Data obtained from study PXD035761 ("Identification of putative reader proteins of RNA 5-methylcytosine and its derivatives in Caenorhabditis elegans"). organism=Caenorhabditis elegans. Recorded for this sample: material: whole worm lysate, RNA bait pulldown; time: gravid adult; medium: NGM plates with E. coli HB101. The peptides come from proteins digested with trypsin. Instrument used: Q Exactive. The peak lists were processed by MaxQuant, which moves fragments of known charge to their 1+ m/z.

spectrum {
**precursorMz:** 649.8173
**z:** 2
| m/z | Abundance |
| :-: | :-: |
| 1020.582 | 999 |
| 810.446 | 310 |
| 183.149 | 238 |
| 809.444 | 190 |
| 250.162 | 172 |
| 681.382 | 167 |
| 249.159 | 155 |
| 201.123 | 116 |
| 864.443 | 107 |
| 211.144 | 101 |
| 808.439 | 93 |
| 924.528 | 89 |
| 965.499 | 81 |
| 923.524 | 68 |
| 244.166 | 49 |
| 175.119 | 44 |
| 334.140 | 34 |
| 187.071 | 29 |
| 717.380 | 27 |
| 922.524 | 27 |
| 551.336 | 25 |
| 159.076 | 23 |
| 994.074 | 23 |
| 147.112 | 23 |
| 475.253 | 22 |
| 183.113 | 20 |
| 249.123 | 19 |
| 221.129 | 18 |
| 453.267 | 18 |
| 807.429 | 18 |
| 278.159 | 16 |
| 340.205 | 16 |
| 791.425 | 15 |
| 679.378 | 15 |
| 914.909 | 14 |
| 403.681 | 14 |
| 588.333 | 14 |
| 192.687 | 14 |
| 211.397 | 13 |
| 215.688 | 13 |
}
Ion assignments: 147.112 y1, 159.076 a2, 187.071 b2, 201.123 y2-NH3, 334.140 b3, 475.253 y4, 588.333 y5, 717.380 y6, 864.443 y7, 965.499 y8
Peptide: DAFTFELEQAK
Conf.: 0.90
Monoisotopic mass: 1297.6190 Da | Error: +0.8 ppm | Intensity explained: 14% | Organism: Caenorhabditis elegans | Precursor neutral mass: 1297.620 Da